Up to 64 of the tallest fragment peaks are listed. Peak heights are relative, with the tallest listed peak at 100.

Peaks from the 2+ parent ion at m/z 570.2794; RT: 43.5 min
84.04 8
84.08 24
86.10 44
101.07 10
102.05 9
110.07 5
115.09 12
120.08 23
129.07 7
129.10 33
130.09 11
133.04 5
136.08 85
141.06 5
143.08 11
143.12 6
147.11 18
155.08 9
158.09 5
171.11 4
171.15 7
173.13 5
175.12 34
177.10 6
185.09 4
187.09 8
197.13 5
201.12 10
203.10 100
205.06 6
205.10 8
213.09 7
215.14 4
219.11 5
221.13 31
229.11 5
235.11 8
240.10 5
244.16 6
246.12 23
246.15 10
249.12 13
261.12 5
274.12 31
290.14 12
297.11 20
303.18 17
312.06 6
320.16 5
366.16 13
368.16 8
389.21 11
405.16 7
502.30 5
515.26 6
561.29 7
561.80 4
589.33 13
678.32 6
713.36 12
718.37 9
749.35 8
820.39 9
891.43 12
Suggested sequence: TFAAAYPDQR
Match confidence: confident, 99%
Mass error: +3.1 ppm; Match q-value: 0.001
Interpreted peaks: 84.04 imm(Q-17) | 101.07 imm(Q) | 120.08 imm(F) | 136.08 imm(Y) | 158.09 y1-17 | 175.12 y1 | 221.13 a2 | 249.12 b2 | 303.18 y2 | 320.16 b3 | 515.26 y4 | 678.32 y5 | 749.35 y6 | 820.39 y7 | 891.43 y8

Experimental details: Cleavage enzyme: trypsin. The fragmentation method was HCD, and the measurements were made on Q Exactive Plus.